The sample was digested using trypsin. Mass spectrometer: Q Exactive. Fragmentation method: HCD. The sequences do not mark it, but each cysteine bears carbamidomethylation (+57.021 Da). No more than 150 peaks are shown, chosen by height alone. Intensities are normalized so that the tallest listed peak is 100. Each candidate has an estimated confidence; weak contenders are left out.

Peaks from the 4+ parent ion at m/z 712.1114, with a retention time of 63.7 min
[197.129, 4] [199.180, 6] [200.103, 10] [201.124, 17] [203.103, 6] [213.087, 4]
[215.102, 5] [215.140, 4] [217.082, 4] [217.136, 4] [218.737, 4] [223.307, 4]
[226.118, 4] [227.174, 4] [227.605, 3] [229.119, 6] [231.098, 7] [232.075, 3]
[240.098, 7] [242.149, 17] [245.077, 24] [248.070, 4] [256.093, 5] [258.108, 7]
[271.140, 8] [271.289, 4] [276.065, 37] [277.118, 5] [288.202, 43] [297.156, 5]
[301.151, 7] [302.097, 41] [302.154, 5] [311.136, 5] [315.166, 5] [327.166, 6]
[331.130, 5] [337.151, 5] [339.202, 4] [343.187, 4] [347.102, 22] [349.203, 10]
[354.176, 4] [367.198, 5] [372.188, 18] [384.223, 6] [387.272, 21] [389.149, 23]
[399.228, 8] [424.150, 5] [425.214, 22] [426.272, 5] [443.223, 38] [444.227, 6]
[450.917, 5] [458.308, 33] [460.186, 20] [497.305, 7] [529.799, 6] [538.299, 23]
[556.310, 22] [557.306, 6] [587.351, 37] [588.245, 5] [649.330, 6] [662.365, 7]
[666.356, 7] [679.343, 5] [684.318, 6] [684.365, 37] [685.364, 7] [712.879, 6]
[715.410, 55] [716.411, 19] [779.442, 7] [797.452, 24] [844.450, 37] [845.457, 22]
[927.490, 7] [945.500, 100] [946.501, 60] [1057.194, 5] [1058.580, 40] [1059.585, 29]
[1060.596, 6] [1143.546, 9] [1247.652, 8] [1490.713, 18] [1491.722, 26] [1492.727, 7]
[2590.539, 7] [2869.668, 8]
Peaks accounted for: 197.129: int IT-H2O | 200.103: int AQ | 201.124: int DL-CO | 203.103: int TE-CO | 213.087: int TE-H2O | 215.102: int VD | 215.140: int IT | 217.082: int DE-CO | 229.119: int DL | 231.098: int TE | 232.075: int AC | 240.098: int EQ-H2O | 242.149: int LQ | 245.077: int DE | 248.070: int CD-CO | 258.108: int EQ | 271.140: int AQA | 276.065: int CD | 288.202: y2 | 301.151: b3 | 302.097: int DEG | 302.154: int GMI | 347.102: int ACD | 349.203: y6-H2O²⁺ | 354.176: b4-H2O | 372.188: b4 | 384.223: int QAAL | 387.272: y3 | 389.149: int CDL | 425.214: b5-H2O | 426.272: int ALQI | 443.223: b5 | 444.227: b5 13C | 458.308: y4 | 460.186: int IACD | 529.799: y9²⁺ | 538.299: b6-H2O | 556.310: b6 | 587.351: y5 | 666.356: b7-H2O | 679.343: y12-H2O²⁺ | 684.365: b7 | 685.364: b7 13C | 715.410: y6 | 716.411: y6 13C | 779.442: b8-H2O | 797.452: b8 | 844.450: y7 | 845.457: y7 13C | 927.490: y8-H2O | 945.500: y8 | 946.501: y8 13C | 1058.580: y9 | 1059.585: y9 13C | 1060.596: y9 13C2 | 1143.546: b11 | 1490.713: y13 | 1491.722: y13 13C | 1492.727: y13 13C2
Peptide: TAQAALQIACDLVDEGMITEQEAVLR
Assignment confidence: confident, 99%
Mods: only the fixed ones | Monoisotopic mass: 2844.3997 Da | Intensity explained: 86% | Neutral mass: 2844.416 Da